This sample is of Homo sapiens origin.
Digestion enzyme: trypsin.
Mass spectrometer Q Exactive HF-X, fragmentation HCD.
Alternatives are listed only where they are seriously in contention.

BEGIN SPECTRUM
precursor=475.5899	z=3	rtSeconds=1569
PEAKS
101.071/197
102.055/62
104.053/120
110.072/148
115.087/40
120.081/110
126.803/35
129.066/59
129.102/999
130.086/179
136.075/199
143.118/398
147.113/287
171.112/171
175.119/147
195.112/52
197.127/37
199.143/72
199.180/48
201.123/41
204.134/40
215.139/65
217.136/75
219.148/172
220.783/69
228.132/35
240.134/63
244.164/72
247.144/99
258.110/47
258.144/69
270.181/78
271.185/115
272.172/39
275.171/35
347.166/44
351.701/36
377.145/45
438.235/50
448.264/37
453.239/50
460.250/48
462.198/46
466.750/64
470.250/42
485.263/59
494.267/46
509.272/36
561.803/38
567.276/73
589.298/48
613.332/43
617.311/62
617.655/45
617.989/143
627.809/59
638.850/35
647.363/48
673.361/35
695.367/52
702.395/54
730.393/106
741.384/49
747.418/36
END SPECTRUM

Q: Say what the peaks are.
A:
147.113 → y1 +K
275.171 → y2 +Q
438.235 → y3 +Y
567.276 → y4 +E
695.367 → y5 +K
647.363 → y10(2+)
201.123 → b3(2+) +MLR
617.311 → b5 +ES
730.393 → b6 +L
494.267 → b8(2+) +KE
129.102 → y1-18
130.086 → y1-17
258.144 → y2-17
638.850 → y10-17(2+)
485.263 → b8-18(2+)
217.136 → a2
702.395 → a6
101.071 → Q immonium
102.055 → E immonium
104.053 → M immonium
136.075 → Y immonium

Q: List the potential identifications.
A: MLRESLKEYQK
Probability correct: 0.99

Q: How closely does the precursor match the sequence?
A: -1.0 ppm, based on a calculated m/z of 475.5904.